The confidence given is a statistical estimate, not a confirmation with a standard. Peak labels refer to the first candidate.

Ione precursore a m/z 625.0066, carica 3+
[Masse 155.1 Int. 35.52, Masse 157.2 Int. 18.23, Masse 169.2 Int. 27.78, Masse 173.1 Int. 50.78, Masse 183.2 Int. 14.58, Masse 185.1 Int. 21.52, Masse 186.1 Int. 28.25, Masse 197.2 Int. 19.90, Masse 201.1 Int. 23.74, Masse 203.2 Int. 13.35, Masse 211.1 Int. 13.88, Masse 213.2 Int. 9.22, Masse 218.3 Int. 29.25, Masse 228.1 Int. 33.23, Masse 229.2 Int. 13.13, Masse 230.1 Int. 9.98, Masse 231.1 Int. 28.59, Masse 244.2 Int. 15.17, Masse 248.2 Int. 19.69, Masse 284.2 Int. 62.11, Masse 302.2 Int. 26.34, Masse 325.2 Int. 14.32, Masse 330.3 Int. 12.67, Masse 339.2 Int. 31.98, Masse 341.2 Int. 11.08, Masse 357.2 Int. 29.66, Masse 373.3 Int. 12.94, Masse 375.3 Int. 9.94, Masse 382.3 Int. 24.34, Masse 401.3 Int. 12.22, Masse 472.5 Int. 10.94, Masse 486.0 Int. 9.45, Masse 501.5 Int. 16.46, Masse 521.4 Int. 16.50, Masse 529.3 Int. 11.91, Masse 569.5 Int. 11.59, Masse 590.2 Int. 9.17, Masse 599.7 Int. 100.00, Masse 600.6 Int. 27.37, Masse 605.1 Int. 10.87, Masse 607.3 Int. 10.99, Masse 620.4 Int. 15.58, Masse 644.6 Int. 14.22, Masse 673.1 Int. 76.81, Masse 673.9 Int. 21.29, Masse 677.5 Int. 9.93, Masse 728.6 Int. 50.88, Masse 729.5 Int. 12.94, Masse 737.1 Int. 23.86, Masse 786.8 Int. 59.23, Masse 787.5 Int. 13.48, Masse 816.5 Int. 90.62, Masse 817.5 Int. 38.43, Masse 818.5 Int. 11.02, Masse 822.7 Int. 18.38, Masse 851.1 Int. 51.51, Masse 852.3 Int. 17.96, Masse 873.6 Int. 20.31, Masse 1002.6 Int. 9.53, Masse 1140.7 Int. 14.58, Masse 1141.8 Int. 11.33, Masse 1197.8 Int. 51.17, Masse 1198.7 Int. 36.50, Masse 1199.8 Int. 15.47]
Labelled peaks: b2-H2O 155.1 | b2 173.1 | y2-NH3 or b4 2+ 201.1 | y2 218.3 | b3-H2O 284.2 | b3 302.2 | a4 373.3 | b4 401.3 | y9 2+ 501.5 | y5 521.4 | b5 or b9 2+ 529.3 | y11 2+ 599.7 | y6 620.4 | y12 2+ 673.1 | y13 2+ 737.1 | y14 2+ 786.8 | y8 816.5 | y8 isotope 817.5 | y15 2+ 851.1 | y11 1197.8 | y11 isotope 1198.7
Proposed peptide: ATEVQFPVK(+57.02)PVVSSEAK
Posterior probability: 70%

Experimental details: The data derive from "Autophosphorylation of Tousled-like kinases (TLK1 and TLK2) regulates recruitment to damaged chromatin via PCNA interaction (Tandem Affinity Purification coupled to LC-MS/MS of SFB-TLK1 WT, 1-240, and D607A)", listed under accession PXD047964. The material is from Homo sapiens. Sample details: strain: HEK293T; material: cells; treatment: tandem affinity purification with SFB-TLK1 bait; extract: streptavidin and S-protein affinity purified complexes. Proteins were subjected to digestion with trypsin. Spectra from Orbitrap Fusion Lumos. Expect fragment mass errors of up to 0.5 m/z.